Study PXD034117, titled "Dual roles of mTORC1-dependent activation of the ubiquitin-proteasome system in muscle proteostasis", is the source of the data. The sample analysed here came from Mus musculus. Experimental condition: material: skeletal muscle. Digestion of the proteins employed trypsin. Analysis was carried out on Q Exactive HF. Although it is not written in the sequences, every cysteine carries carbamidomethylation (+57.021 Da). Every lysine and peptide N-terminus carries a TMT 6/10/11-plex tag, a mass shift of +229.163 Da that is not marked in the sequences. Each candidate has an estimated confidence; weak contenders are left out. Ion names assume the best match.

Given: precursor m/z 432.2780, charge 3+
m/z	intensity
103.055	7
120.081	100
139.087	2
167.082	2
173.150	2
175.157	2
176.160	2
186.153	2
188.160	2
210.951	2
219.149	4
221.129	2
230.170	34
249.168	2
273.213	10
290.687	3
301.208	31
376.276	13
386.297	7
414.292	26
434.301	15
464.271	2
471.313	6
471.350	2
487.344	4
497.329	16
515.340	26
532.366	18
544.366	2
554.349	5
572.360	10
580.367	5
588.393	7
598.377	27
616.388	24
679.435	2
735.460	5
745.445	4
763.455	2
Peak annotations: y1 at 376.276 | y3 at 532.366 | y4 at 679.435 | b1 at 301.208 | b2 at 414.292 | b3 at 515.340 | b4 at 616.388 | b5 at 763.455 | b3-H2O at 497.329 | b4-H2O at 598.377 | b5-H2O at 745.445 | a1 at 273.213 | a2 at 386.297 | a3 at 487.344 | a4 at 588.393 | a5 at 735.460 | immonium F at 120.081 | whole tag at 230.170
Candidate: ALTTFVGK (confident, 99%)
Chemical formula: C55[13C]8H105N11[15N]2O15
Precursor mass error: +4.6 ppm
Intensity explained: 82%
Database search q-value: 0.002
From protein: Titin (Ttn, A2ASS6)
Protein positions: 4447-4454